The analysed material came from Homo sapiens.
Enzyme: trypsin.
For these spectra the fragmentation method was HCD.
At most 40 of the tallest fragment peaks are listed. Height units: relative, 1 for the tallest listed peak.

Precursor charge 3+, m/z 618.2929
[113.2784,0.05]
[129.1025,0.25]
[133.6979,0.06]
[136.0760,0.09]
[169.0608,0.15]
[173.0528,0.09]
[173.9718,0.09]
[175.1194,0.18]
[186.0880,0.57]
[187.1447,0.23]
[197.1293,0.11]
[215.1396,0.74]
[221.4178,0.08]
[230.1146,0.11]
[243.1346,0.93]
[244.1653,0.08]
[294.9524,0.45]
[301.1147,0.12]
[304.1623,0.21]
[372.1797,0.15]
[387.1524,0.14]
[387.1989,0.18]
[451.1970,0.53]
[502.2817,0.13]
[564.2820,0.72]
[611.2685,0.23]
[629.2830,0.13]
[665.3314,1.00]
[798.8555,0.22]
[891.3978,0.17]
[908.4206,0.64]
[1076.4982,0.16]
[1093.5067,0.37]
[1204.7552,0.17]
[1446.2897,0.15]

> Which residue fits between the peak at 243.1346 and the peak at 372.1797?
Here the gap is 129.0451, a match for glutamate (E) with its residue mass of 129.0426.

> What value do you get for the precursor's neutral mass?
(m/z − 1.00728) × 3 = 1851.857 Da.

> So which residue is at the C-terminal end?
R (arginine).

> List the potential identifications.
  LEESSTIGQDQTLM[+15.9949]ER: 99%

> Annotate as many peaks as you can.
175.1194 y1, 186.0880 int GQ, 215.1396 a2, 230.1146 int QT, 243.1346 b2, 301.1147 int GQD, 304.1623 y2, 372.1797 b3, 387.1989 y3-CH4SO, 451.1970 y3, 564.2820 y4, 629.2830 b6-H2O, 665.3314 y5, 891.3978 y7-NH3, 908.4206 y7, 1093.5067 y9

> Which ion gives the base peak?
m/z 665.3314 is y5: the last 5 residues (TLMER), charge 1+.

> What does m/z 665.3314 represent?
The peak at m/z 665.3314 is y5: the last 5 residues (TLMER), charge 1+.